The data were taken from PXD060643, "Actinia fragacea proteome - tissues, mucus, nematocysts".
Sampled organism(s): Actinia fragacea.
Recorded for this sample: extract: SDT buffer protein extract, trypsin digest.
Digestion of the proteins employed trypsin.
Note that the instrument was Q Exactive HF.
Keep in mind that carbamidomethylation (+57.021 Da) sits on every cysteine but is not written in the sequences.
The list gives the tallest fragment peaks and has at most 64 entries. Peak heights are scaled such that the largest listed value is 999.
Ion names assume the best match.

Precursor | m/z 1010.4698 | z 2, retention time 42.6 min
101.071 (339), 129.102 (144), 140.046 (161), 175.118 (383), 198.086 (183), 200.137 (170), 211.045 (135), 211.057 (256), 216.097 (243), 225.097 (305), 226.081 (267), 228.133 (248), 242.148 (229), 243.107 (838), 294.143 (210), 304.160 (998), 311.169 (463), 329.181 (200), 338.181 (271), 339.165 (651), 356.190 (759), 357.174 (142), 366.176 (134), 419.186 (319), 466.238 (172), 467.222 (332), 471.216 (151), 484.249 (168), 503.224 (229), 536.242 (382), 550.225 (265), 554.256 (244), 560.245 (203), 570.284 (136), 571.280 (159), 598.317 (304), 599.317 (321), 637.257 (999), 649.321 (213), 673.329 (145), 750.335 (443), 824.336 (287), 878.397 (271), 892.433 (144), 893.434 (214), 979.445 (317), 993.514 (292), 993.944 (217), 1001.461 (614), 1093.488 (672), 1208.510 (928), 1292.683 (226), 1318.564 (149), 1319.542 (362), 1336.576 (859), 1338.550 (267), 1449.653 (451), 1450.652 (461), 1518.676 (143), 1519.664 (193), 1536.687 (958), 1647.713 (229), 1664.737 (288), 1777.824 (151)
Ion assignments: y1+ = 175.118 | y2+ = 304.160 | y3+ = 419.186 | y4+ = 550.225 | y5+ = 637.257 | y6+ = 750.335 | y7+ = 878.397 | y8+ = 979.445 | y9+ = 1093.488 | y10+ = 1208.510 | y11+ = 1336.576 | y12+ = 1449.653 | y13+ = 1536.687 | y14+ = 1664.737 | y15+ = 1777.824 | b2+ = 243.107 | b3+ = 356.190 | b4+ = 484.249 | b5+ = 571.280 | y11-H2O+ = 1318.564 | y11-NH3+ = 1319.542 | y13-H2O+ = 1518.676 | y13-NH3+ = 1519.664 | y14-NH3+ = 1647.713 | b2-H2O+ = 225.097 | b2-NH3+ = 226.081 | b3-H2O+ = 338.181 | b3-NH3+ = 339.165 | b4-H2O+ = 466.238 | b4-NH3+ = 467.222 | b5-NH3+ = 554.256 | a1+ = 101.071 | prec-H2O++ = 1001.461 | QS-H2O internal = 198.086 | NL-CO internal = 200.137 | QS internal = 216.097 | NL internal = 228.133 | LQ internal = 242.148 | LQS-H2O internal = 311.169 | LQS internal = 329.181 | LQD internal = 357.174 | LQDN internal = 471.216 | y12+ isotope = 1450.652
Top candidate: QNLQSLQDNTQLSMDER
Confidence in the match: 0.99
Modified residues: none | Chemical formula: C80H134N26O33S | Calculated mass: 2018.9327 Da | Matched intensity: 79% | Cleavages seen: 15 of 16 | Protein match: Very long-chain specific acyl-CoA dehydrogenase, mitochondrial (LOC116295518, A0A6P8HV19) | Position in protein: 597-613 | Peptide ends: one end was not made by the enzyme